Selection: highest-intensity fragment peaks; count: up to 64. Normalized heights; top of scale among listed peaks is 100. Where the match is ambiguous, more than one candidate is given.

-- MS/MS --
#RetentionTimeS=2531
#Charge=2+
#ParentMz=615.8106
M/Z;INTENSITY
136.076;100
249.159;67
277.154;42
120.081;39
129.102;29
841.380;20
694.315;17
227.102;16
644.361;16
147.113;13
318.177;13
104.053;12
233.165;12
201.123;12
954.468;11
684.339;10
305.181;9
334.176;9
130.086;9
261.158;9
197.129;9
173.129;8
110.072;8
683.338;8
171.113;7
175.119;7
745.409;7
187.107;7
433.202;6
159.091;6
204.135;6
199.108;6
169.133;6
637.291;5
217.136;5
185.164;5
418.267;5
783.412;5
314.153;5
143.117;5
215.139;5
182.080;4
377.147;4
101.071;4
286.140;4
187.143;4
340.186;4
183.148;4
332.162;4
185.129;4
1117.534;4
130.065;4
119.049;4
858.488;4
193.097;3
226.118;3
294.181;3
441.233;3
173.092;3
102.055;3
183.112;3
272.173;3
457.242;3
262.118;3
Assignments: {"120.08": "F immonium", "129.10": "y1-18", "130.09": "y1-17", "136.08": "Y immonium", "147.11": "y1", "249.16": "a2", "261.16": "y2", "262.12": "internal FGG", "277.15": "b2", "318.18": "y3", "377.15": "internal GGFD", "433.20": "y4", "637.29": "y6", "694.32": "y7", "841.38": "y8", "954.47": "y9", "1117.53": "y10"}
Putative peptide: IYIFGGFDGNK, probability 99%
Chemical formula: C59H83N13O16
Mass error: -1.2 ppm
Share of listed intensity explained: 57%
Cleavages seen: 9 of 10
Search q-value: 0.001
Source protein: BTB domain-containing protein (PCOR1329_LOCUS60254, A0ABN9VQB9)
Position in protein: 293-303
Precursor neutral mass: 1229.607 Da

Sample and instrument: The material is from Prorocentrum donghaiense. Conditions of this sample: material: cells (field phytoplankton); setting: coastal sea, dinoflagellate bloom area; extract: tryptic peptides, high-pH reversed-phase fraction. For digestion, trypsin was used. Fragmentation was carried out by HCD, with Q Exactive HF as the instrument.